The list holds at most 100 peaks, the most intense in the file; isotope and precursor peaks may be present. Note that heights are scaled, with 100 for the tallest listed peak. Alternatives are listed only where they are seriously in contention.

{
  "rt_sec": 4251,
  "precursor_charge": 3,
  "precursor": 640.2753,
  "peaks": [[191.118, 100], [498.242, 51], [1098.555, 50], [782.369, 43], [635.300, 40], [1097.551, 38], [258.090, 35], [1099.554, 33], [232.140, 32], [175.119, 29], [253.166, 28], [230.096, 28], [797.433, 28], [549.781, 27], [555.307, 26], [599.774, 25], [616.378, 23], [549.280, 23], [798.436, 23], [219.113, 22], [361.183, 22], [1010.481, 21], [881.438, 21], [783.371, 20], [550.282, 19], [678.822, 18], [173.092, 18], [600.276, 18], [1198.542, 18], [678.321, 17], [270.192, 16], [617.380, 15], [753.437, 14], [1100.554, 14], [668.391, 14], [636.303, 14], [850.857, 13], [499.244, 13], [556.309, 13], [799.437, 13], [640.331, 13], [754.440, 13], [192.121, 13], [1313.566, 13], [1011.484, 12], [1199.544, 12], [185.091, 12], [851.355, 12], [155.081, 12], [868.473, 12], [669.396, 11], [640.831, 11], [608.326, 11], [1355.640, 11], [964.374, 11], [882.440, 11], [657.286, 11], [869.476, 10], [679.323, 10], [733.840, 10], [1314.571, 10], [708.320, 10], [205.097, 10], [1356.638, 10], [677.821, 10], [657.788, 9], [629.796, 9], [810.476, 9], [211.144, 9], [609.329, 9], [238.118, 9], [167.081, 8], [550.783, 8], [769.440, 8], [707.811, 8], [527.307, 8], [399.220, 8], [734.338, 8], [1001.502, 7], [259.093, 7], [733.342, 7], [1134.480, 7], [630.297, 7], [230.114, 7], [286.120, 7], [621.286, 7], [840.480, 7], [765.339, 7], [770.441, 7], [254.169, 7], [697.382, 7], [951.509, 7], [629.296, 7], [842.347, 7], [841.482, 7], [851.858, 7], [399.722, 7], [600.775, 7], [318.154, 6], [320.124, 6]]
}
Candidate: AFGDNTDGMEVFHHEGR
ID confidence: almost certain, 99%
Alternative assignments: n/a
PTMs: none; Precursor mass error: -1.2 ppm; Intensity explained: 42%; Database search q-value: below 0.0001; Neutral mass: 1917.804 Da; Residues the ladder does not order: A1-F2, G3-N5, G8-M9
Fragment assignments: 175.119 -> y1+ | 191.118 -> a2+ | 192.121 -> a2+ 13C | 205.097 -> FG internal | 219.113 -> b2+ | 232.140 -> y2+ | 318.154 -> y5++ | 320.124 -> FGD internal | 361.183 -> y3+ | 498.242 -> y4+ | 499.244 -> y4+ 13C | 599.774 -> y10++ | 600.276 -> y10++ 13C | 600.775 -> y10++ 13C2 | 635.300 -> y5+ | 636.303 -> y5+ 13C | 657.286 -> y11++ | 657.788 -> y11++ 13C | 707.811 -> y12++ | 765.339 -> y6-NH3+ | 782.369 -> y6+ | 783.371 -> y6+ 13C | 842.347 -> y15-NH3++ | 850.857 -> y15++ | 851.355 -> y15++ 13C | 851.858 -> y15++ 13C2 | 881.438 -> y7+ | 882.440 -> y7+ 13C | 1010.481 -> y8+ | 1011.484 -> y8+ 13C | 1198.542 -> y10+ | 1199.544 -> y10+ 13C | 1313.566 -> y11+ | 1314.571 -> y11+ 13C
Likely also present: LRPGMIEATTQPC[Carbamidomethyl]PSC[Carbamidomethyl]HGTGLIR, charge 4, m/z 638.82; its peaks: 270.192 -> b2+ | 555.307 -> b5+ | 616.378 -> y6+ | 668.391 -> b6+ | 753.437 -> y7+ | 797.433 -> b7+ | 868.473 -> b8+ | 1097.551 -> y10+

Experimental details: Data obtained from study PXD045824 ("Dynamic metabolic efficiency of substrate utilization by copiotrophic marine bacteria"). The study covers Alteromonas macleodii and Ruegeria pomeroyi DSS-3. Sample details: strain: DSS-3; material: cells; medium: glucose + acetate. The sample was digested using trypsin. Which instrument? Orbitrap Fusion.